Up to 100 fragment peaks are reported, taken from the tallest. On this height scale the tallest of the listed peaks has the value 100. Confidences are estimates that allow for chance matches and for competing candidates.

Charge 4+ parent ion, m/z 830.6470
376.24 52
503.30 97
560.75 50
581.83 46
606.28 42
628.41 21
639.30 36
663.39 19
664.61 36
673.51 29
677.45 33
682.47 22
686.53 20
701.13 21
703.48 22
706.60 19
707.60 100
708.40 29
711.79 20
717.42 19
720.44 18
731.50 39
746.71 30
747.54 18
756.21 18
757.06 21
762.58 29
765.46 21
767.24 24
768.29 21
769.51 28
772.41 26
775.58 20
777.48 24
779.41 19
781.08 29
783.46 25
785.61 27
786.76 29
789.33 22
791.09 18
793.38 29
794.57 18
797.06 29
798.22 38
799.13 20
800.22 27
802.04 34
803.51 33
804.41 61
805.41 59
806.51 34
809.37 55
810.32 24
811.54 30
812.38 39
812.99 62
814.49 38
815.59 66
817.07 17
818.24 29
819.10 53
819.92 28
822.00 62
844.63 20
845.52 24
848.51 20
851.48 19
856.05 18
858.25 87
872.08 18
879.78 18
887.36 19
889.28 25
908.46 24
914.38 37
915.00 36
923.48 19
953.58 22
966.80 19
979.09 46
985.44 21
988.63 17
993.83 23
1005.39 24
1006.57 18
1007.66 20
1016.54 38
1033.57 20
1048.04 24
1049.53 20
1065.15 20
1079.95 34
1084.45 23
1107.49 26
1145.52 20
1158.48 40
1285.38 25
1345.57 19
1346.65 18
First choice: (+229.16)-DSANANDVETVQQLLEDGADPC(+57.02)AADDK(+229.16)
Confidence: 0.99
Runners-up: n/a
Chemical formula: C130[13C]8H221N35[15N]2O55S
Calculated mass: 3318.5564 Da
Precursor error: +0.8 ppm
Intensity explained: 21%
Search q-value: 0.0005
Neutral mass: 3318.559 Da
Order not shown by the fragments: D1-A3, N4-V8, T10-L14, D17-G18, A19-D20, C22-A23
Labelled peaks:
376.24	y1
503.30	b3
606.28	y3
677.45	y4
682.47	y11 2+
803.51	y13 2+
858.25	b14 2+
908.46	y6
914.38	b15 2+
979.09	b16 2+
1005.39	y7
1006.57	y7 iso1
1016.54	b8
1065.15	b18 2+
1145.52	b9
1158.48	b20 2+
1345.57	b11 or y11-H2O

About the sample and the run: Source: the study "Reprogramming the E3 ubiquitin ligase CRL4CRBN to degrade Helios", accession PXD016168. The sample is from Homo sapiens. Sample details: run type: fraction series; strain: Jurkat; material: cells; health: T-cell acute lymphoblastic leukemia cell line; time: 4 hours; tmt channels: vehicle (DMSO) x3, ALV1 1 µM, ALV2 1 µM; fraction: 2. Proteins were cut into peptides with trypsin. Setup: Orbitrap Fusion Lumos, CID. Fragment masses are of low resolution, good to about 0.5 m/z.